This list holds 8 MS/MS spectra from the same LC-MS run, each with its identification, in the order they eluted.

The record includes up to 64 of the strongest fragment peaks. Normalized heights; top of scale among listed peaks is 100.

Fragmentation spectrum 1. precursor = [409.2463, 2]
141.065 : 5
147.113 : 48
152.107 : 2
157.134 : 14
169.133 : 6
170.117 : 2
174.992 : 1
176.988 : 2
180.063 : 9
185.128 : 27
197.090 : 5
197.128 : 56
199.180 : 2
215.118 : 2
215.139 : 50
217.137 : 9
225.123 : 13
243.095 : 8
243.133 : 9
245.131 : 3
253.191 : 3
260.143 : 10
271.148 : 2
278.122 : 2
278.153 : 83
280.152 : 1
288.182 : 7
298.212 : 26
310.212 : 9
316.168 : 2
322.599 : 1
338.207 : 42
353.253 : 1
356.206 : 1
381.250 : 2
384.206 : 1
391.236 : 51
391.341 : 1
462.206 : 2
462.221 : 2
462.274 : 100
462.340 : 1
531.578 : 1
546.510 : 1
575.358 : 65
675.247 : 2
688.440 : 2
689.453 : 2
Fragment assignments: 147.113: y(1) +K | 278.153: y(2) +M | 391.236: y(3) +L | 462.274: y(4) +A | 575.358: y(5) +L | 288.182: y(5)(2+) | 688.440: y(6) +L | 243.133: b(2) +EL | 260.143: y(2)-H2O | 225.123: b(2)-H2O | 338.207: b(3)-H2O | 215.139: a(2) | 157.134: internal LA-CO | 185.128: internal LA | 217.137: internal LM-CO | 245.131: internal LM | 298.212: internal LLA | 316.168: internal ALM
Putative peptide: ELLALMK (0.99)
PTMs: none
Calculated monoisotopic mass: 816.4779 Da
Share of listed intensity explained: 81%

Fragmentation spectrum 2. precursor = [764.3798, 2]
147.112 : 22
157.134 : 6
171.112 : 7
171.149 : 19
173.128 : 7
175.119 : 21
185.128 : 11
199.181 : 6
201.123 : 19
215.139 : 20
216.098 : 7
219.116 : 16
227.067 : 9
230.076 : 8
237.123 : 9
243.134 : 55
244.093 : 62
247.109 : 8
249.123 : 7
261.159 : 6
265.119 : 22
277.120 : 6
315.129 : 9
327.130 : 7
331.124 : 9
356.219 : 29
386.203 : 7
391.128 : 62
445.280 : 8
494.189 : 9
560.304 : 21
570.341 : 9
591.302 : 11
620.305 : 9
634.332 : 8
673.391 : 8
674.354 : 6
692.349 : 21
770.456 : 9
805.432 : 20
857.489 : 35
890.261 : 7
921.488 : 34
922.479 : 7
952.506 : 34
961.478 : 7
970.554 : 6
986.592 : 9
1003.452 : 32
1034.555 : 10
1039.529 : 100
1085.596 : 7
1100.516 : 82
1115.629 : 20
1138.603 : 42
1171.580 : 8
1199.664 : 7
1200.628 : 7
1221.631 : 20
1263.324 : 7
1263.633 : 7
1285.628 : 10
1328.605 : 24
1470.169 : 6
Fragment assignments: 175.119: y(1) +R | 634.332: y(5) | 921.488: y(8) +SSI | 1034.555: y(9) +L | 1263.633: y(11) +ND | 265.119: b(2) +YT | 494.189: b(4) +ND | 770.456: y(7)-CH4SO | 1085.596: y(10)-CH4SO | 247.109: b(2)-H2O | 237.123: a(2)
Putative peptide: YTNDLSSILM[Oxidation]QAR (0.90)
PTMs: oxidation on M10
Calculated monoisotopic mass: 1526.7399 Da
Share of listed intensity explained: 13%
Looks chimeric with: DQM[Oxidation]VSFLTSDEIK, 2+, precursor 764.86. Ions: 147.112: y(1) | 244.093: b(2) | 391.128: b(3) | 591.302: y(5) | 692.349: y(6) | 805.432: y(7) | 1039.529: y(9) | 1138.603: y(10) | 1285.628: y(11)

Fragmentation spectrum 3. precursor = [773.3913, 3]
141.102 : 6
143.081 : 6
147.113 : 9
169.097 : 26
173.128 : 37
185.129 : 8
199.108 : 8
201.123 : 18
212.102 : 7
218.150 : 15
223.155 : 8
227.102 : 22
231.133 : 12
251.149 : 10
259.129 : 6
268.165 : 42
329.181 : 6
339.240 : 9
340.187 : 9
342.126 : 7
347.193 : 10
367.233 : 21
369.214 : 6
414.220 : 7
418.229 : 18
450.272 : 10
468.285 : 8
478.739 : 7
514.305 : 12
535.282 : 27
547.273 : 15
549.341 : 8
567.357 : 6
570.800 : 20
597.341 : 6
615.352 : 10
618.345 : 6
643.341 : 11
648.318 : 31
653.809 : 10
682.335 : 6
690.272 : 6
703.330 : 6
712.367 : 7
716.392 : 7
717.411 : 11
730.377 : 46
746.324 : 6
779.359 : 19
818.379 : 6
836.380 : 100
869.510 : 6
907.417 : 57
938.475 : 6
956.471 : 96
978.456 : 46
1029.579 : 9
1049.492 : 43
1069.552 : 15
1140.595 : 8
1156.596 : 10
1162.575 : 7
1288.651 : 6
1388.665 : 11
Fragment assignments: 147.113: y(1) +K | 218.150: y(2) +A | 347.193: y(3) +E | 418.229: y(4) +A | 547.273: y(5) +E | 648.318: y(6) +T | 779.359: y(7) +M | 836.380: y(8) +G | 907.417: y(9) +A | 978.456: y(10) +A | 1049.492: y(11) +A | 1162.575: y(12) +I | 1388.665: y(14) +PE | 201.123: b(2) +TV | 369.214: b(4) +PA | 468.285: b(5) +V | 1156.596: b(11) | 329.181: y(3)-H2O | 818.379: y(8)-H2O | 450.272: b(5)-H2O | 549.341: b(6)-H2O | 173.128: a(2) | 141.102: internal PA-CO | 143.081: internal AA | 169.097: internal PA | 185.129: internal IA | 199.108: internal PE-CO | 227.102: internal PE | 268.165: internal VPA | 340.187: internal PEI | 342.126: internal DPE | 367.233: internal VPAV | 514.305: internal PAVVF | 615.352: internal PAVVFT
Putative peptide: TVPAVVFTDPEIAAAGMTEAEAK (0.99)
PTMs: none
Calculated monoisotopic mass: 2317.1512 Da
Share of listed intensity explained: 63%

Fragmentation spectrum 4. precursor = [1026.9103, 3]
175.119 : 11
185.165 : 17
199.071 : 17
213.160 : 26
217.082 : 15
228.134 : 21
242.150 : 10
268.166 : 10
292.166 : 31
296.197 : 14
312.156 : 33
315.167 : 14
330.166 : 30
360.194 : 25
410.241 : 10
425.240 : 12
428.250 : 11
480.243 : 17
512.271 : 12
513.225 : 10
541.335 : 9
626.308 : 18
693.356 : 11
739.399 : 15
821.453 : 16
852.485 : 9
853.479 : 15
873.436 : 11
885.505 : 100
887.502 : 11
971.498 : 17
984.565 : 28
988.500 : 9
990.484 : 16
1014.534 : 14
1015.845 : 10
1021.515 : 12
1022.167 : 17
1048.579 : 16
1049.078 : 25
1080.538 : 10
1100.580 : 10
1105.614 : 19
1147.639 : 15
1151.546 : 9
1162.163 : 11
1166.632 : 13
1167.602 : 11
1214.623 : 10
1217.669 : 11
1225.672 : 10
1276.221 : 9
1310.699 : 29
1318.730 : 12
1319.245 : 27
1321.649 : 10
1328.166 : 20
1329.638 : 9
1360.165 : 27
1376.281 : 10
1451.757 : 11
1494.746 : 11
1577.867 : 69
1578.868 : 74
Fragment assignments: 885.505: y(8) | 984.565: y(9) +V | 1147.639: y(10) +Y | 1310.699: y(11) +Y | 1577.867: y(14) +PGI | 853.479: y(15)(2+) +K | 1048.579: y(19)(2+) | 1225.672: y(22)(2+) +QLL | 1318.730: y(24)(2+) +SV | 217.082: b(2) +ES | 330.166: b(3) +L | 199.071: b(2)-H2O | 312.156: b(3)-H2O | 425.240: b(4)-H2O | 512.271: b(5)-H2O | 739.399: b(7)-H2O | 852.485: b(8)-H2O | 228.134: internal GAV | 242.150: internal LGA | 268.166: internal PGI | 315.167: internal SVQ | 360.194: internal YVP | 428.250: internal ISVQ | 693.356: internal PGIYYV | 1049.078: y(19)(2+) 13C | 1578.868: y(14) 13C
Putative peptide: ESLISVQLLGAVYKPGIYYVPANTELLK (0.90)
PTMs: none
Calculated monoisotopic mass: 3077.7053 Da
Share of listed intensity explained: 54%

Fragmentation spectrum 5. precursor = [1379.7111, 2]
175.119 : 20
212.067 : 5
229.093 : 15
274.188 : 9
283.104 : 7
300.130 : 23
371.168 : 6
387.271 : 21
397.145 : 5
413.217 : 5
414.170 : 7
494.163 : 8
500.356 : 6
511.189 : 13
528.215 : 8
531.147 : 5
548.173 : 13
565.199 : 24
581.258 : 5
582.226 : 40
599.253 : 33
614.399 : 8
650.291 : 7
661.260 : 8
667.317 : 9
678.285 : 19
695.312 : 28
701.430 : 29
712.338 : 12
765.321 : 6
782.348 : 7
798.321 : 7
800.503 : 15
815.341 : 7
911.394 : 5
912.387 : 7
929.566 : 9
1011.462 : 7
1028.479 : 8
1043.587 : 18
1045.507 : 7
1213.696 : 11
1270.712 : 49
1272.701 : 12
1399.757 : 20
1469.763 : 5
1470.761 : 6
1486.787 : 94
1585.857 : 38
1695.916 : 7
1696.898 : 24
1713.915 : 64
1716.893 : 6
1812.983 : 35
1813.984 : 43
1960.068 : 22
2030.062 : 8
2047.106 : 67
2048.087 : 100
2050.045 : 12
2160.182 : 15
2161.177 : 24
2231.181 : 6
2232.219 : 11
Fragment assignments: 175.119: y(1) +R | 274.188: y(2) +V | 387.271: y(3) +L | 500.356: y(4) +I | 614.399: y(5) +N | 701.430: y(6) +S | 800.503: y(7) +V | 1043.587: y(9) +NE | 1213.696: y(11) +GL | 1270.712: y(12) +G | 1399.757: y(13) +E | 1486.787: y(14) +S | 1585.857: y(15) +V | 1713.915: y(16) +Q | 1812.983: y(17) +V | 1960.068: y(18) +F | 2160.182: y(20) +IS | 229.093: b(2) +NN | 300.130: b(3) +A | 414.170: b(4) +N | 528.215: b(5) +N | 599.253: b(6) +A | 712.338: b(7) +I | 1045.507: b(10) +SFV | 1469.763: y(14)-NH3 | 1695.916: y(16)-H2O | 1696.898: y(16)-NH3 | 2030.062: y(19)-NH3 | 212.067: b(2)-NH3 | 283.104: b(3)-NH3 | 397.145: b(4)-NH3 | 511.189: b(5)-NH3 | 582.226: b(6)-NH3 | 695.312: b(7)-NH3 | 782.348: b(8)-NH3 | 1028.479: b(10)-NH3 | 371.168: internal ANNA | 413.217: internal NNAI | 1470.761: y(14)-NH3 13C | 1813.984: y(17) 13C | 2161.177: y(20) 13C
Putative peptide: NNANNAISFVQVSEGGLNEVSNILVR (0.99)
PTMs: none
Calculated monoisotopic mass: 2757.4046 Da
Share of listed intensity explained: 70%

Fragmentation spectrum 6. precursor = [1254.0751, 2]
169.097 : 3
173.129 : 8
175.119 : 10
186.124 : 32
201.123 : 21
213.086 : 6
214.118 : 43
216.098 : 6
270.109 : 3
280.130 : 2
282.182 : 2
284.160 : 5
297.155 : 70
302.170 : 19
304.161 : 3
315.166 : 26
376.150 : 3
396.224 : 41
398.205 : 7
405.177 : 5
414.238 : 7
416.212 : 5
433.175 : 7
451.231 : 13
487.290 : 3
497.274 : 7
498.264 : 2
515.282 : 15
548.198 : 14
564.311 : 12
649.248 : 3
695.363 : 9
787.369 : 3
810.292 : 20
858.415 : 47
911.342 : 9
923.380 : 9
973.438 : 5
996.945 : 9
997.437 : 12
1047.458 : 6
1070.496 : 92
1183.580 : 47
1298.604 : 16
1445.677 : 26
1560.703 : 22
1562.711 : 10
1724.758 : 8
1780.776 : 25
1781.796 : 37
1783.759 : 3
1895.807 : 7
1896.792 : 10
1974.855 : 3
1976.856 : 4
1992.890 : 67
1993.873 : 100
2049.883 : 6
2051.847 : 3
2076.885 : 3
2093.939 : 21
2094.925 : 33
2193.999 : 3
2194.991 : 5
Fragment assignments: 175.119: y(1) +R | 304.161: y(2) +E | 451.231: y(3) +F | 564.311: y(4) +L | 695.363: y(5) +M | 858.415: y(6) +Y | 973.438: y(7) +D | 1070.496: y(8) +P | 1183.580: y(9) +I | 1298.604: y(10) +D | 1445.677: y(11) +F | 1560.703: y(12) +D | 1780.776: y(14) +GY | 1895.807: y(15) +D | 1992.890: y(16) +P | 996.945: y(16)(2+) | 2093.939: y(17) +T | 1047.458: y(17)(2+) | 214.118: b(2) +NV | 315.166: b(3) +T | 414.238: b(4) +V | 515.282: b(5) +T | 1974.855: y(16)-H2O | 2076.885: y(17)-NH3 | 297.155: b(3)-H2O | 396.224: b(4)-H2O | 497.274: b(5)-H2O | 186.124: a(2) | 487.290: a(5) | 173.129: internal VT-CO | 201.123: internal VT | 213.086: internal PD | 270.109: internal PDG | 284.160: internal TVT-H2O | 302.170: internal TVT | 376.150: internal PDY | 433.175: internal PDGY | 548.198: internal PDGYD
Putative peptide: NVTVTPDGYDFDIPDYMLFER (0.99)
PTMs: none
Calculated monoisotopic mass: 2506.1362 Da
Share of listed intensity explained: 71%

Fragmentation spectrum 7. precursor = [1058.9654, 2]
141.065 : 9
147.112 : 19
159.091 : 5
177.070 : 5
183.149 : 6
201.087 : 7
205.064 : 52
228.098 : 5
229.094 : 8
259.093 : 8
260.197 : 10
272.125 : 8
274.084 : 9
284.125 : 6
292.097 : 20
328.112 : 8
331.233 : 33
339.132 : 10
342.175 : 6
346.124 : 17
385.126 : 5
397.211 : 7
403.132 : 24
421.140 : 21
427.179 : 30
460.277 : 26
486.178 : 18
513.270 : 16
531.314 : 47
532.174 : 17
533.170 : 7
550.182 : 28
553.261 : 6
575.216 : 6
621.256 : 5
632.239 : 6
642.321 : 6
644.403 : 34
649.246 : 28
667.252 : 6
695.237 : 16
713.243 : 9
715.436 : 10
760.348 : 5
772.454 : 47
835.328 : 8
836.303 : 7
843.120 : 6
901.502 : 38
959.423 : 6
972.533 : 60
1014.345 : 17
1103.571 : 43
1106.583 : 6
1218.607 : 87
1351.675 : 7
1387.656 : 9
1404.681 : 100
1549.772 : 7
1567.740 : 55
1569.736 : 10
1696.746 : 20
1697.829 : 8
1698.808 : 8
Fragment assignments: 147.112: y(1) +K | 260.197: y(2) +L | 331.233: y(3) +A | 460.277: y(4) +E | 531.314: y(5) +A | 644.403: y(6) +L | 715.436: y(7) +A | 772.454: y(8) +G | 901.502: y(9) +E | 972.533: y(10) +A | 1103.571: y(11) +M | 1218.607: y(12) +D | 1404.681: y(13) +W | 1567.740: y(14) +Y | 205.064: b(2) +M[Oxidation]G | 292.097: b(3) +S | 421.140: b(4) +E | 550.182: b(5) +E | 713.243: b(6) +Y | 1014.345: b(8) +WD | 1387.656: y(13)-NH3 | 141.065: b(2)-CH4SO | 228.098: b(3)-CH4SO | 274.084: b(3)-H2O | 403.132: b(4)-H2O | 532.174: b(5)-H2O | 649.246: b(6)-CH4SO | 695.237: b(6)-H2O | 835.328: b(7)-CH4SO | 177.070: a(2) | 201.087: internal AE | 259.093: internal EE | 272.125: internal AEA | 328.112: internal SEE-H2O | 346.124: internal SEE | 159.091: immonium W
Putative peptide: M[Oxidation]GSEEYWDMAEGALAEALK (0.99)
PTMs: oxidation on M1
Calculated monoisotopic mass: 2115.9129 Da
Share of listed intensity explained: 79%

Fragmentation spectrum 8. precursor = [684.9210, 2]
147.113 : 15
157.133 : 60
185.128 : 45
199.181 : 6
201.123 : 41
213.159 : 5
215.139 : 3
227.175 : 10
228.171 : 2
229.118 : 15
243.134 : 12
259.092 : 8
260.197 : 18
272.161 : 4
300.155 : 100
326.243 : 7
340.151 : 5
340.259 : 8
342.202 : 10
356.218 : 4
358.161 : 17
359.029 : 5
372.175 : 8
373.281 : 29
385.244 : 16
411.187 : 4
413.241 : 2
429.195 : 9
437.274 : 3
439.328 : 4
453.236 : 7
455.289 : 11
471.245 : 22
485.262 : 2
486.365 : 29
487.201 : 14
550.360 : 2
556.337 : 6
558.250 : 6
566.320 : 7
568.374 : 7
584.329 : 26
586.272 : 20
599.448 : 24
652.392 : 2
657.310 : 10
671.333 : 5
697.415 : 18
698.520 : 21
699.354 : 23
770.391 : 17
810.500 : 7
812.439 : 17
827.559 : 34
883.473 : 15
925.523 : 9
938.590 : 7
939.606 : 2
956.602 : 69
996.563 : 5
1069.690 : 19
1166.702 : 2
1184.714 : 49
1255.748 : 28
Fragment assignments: 147.113: y(1) +K | 260.197: y(2) +L | 373.281: y(3) +L | 486.365: y(4) +L | 599.448: y(5) +L | 698.520: y(6) +V | 827.559: y(7) +E | 956.602: y(8) +E | 1069.690: y(9) +I | 1184.714: y(10) +D | 1255.748: y(11) +A | 185.128: b(2) +IA | 300.155: b(3) +D | 413.241: b(4) +I | 770.391: b(7) +EEV | 883.473: b(8) +L | 996.563: b(9) +L | 938.590: y(8)-H2O | 1166.702: y(10)-H2O | 157.133: a(2) | 272.161: a(3) | 385.244: a(4) | 199.181: internal LL-CO | 201.123: internal DI-CO | 213.159: internal VL | 215.139: internal IE-CO | 227.175: internal LL | 229.118: internal DI | 243.134: internal IE | 259.092: internal EE | 326.243: internal VLL | 340.151: internal DIE-H2O | 340.259: internal LLL | 342.202: internal EVL | 358.161: internal DIE | 372.175: internal IEE | 429.195: internal ADIE | 439.328: internal VLLL | 455.289: internal EVLL | 471.245: internal IEEV | 487.201: internal DIEE
Putative peptide: IADIEEVLLLLK (0.99)
PTMs: none
Calculated monoisotopic mass: 1367.8276 Da
Share of listed intensity explained: 81%

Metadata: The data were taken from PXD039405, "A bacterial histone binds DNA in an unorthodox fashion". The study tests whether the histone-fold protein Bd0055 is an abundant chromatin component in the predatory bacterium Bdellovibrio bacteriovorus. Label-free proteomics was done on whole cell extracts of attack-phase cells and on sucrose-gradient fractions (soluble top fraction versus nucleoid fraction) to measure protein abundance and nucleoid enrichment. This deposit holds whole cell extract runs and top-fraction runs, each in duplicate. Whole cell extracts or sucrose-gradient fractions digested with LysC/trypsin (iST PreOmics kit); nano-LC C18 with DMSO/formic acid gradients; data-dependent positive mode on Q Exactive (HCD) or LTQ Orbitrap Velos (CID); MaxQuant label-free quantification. Sample conditions: organism: Bdellovibrio bacteriovorus; material: cells; extract: whole cell extract; method: Q Exactive, HCD, 120 min gradient. Proteins were proteolysed with trypsin. Fragmentation method: HCD.